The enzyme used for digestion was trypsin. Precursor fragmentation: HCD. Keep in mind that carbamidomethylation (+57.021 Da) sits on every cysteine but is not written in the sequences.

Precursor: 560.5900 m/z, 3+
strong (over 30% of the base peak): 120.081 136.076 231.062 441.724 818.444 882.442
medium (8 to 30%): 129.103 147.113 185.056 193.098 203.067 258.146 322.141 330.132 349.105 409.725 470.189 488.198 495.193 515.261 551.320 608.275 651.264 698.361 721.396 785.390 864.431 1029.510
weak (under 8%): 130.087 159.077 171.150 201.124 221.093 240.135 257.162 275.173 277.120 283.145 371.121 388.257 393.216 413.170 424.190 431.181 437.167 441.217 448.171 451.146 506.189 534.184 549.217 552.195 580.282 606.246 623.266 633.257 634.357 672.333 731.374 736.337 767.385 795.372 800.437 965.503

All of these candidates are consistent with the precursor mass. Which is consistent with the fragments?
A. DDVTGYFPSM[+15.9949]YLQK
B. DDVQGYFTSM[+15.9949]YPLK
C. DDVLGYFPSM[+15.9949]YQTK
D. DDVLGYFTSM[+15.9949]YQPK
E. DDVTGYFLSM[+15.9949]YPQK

Answer: A (DDVTGYFPSM[+15.9949]YLQK). Matched b and y ions by option: 15 for A, 3 for B, 3 for C, 3 for D and 11 for E.

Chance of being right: 90%
Peak identities: 147.11 -> y1 | 275.17 -> y2 | 388.26 -> y3 | 551.32 -> y4 | 698.36 -> y5 | 785.39 -> y6 | 882.44 -> y7 | 441.72 -> y7^2 | 1029.51 -> y8 | 515.26 -> y8^2 | 231.06 -> b2 | 330.13 -> b3 | 431.18 -> b4 | 488.20 -> b5 | 651.26 -> b6 | 129.10 -> y1-H2O | 130.09 -> y1-NH3 | 257.16 -> y2-H2O | 258.15 -> y2-NH3 | 634.36 -> y5-CH4SO | 721.40 -> y6-CH4SO | 767.39 -> y6-H2O | 818.44 -> y7-CH4SO | 864.43 -> y7-H2O | 409.73 -> y7-CH4SO^2 | 413.17 -> b4-H2O | 470.19 -> b5-H2O | 633.26 -> b6-H2O | 203.07 -> a2 | 623.27 -> a6 | 159.08 -> internal-TG | 193.10 -> internal-GY-CO | 201.12 -> internal-VT | 221.09 -> internal-GY | 322.14 -> internal-TGY | 424.19 -> internal-M[+15.9949]YL | 495.19 -> internal-PSM[+15.9949]Y | 608.28 -> internal-PSM[+15.9949]YL | 736.34 -> internal-PSM[+15.9949]YLQ | 120.08 -> immonium F | 136.08 -> immonium Y